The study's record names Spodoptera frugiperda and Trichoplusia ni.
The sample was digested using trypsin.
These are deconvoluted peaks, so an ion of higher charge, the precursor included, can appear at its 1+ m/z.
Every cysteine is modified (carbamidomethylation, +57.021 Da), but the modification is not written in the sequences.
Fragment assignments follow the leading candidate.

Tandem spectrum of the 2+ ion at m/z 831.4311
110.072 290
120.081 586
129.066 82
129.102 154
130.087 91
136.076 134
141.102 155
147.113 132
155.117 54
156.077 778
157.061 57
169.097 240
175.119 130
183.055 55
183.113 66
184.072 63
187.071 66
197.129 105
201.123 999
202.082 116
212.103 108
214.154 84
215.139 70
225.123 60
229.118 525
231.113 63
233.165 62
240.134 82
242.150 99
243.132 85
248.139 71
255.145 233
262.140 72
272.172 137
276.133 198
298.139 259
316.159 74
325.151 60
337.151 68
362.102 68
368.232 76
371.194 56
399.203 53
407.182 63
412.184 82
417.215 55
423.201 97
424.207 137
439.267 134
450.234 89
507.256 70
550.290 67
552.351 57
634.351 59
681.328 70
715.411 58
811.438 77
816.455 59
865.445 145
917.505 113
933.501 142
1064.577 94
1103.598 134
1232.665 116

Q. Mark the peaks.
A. [(156.077, "y1"), (255.145, "y2"), (368.232, "y3"), (439.267, "y4"), (552.351, "y5"), (715.411, "y6"), (816.455, "y7"), (917.505, "y8"), (1064.577, "y9"), (1232.665, "y11"), (229.118, "b2"), (298.139, "b3-H2O"), (412.184, "b4-H2O"), (201.123, "a2"), (141.102, "PA-CO internal"), (169.097, "PA internal"), (184.072, "SN-H2O internal"), (202.082, "SN internal"), (212.103, "NP internal"), (417.215, "PAFT internal"), (681.328, "PAFTTY internal"), (110.072, "immonium H"), (120.081, "immonium F"), (136.076, "immonium Y")]

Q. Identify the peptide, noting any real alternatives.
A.
1) DLSNPAFTTYLALVH: 0.99

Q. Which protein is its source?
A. glutamate synthase (NADH) (LOC118262156, A0A9R0EEA1, Spodoptera frugiperda), residues 210 to 224; number of other genes with the same peptide: 1.